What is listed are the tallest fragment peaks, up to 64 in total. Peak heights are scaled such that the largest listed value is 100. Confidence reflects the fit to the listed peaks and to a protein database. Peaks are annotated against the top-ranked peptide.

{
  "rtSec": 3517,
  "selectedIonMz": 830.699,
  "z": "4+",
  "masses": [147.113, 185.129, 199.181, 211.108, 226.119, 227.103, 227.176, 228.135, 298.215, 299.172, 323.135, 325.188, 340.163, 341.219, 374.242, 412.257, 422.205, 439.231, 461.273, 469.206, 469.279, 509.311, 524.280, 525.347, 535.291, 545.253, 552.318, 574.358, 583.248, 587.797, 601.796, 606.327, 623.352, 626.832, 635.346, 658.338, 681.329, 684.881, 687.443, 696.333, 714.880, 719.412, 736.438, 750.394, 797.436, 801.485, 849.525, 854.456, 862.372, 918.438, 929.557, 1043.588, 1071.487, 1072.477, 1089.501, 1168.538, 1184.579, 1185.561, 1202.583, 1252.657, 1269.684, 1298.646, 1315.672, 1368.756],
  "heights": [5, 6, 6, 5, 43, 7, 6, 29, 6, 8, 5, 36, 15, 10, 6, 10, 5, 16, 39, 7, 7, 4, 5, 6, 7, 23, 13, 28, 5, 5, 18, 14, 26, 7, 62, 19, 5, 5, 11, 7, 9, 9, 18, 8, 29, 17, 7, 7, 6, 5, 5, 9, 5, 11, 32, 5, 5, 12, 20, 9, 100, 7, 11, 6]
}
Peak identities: y_1 +K (147.113), y_3 +NI (374.242), y_4 +S (461.273), y_5 +I (574.358), y_6 +L (687.443), y_7 +N (801.485), y_9 +NQ (1043.588), y_11 +PE (1269.684), y_11^2+ (635.346), y_12 +V (1368.756), y_12^2+ (684.881), y_14^2+ +PQ (797.436), y_15^2+ +N (854.456), b_2 +VQ (228.135), b_3 +L (341.219), b_4 +Q (469.279), b_8 (918.438), b_10 +NG (1089.501), b_11 +L (1202.583), b_12 +L (1315.672), y_11-NH3 (1252.657), y_11-NH3^2+ (626.832), b_2-NH3 (211.108), b_6-NH3 (681.329), b_10-H2O (1071.487), b_10-NH3 (1072.477), b_11-H2O (1184.579), b_11-NH3 (1185.561), b_12-NH3 (1298.646), internal-IA (185.129), internal-LL-CO (199.181), internal-PQ (226.119), internal-PE (227.103), internal-LL (227.176), internal-LIA (298.215), internal-AIN (299.172), internal-INP (325.188), internal-NPQ (340.163), internal-IAIN (412.257), internal-NPQV (439.231), internal-PENQ (469.206), internal-PENQN (583.248), internal-PENQNL (696.333)
Suggested sequence: VQLQDNGYNGLLIAINPQVPENQNLISNIK (almost certain)
Molecular formula: C146H239N41O47
Protein: Calcium-activated chloride channel regulator 2 (CLCA2, Q9UQC9)
Location: 33-62
Species: Homo sapiens
Precursor neutral mass: 3318.767 Da
Order not shown by the fragments: V1-Q2, D5-Y8, N9-G10, I13-I15, P17-Q18, P20-E21, N22-Q23, N28-I29

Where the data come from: Sample: Homo sapiens. MS/MS fragmentation: HCD.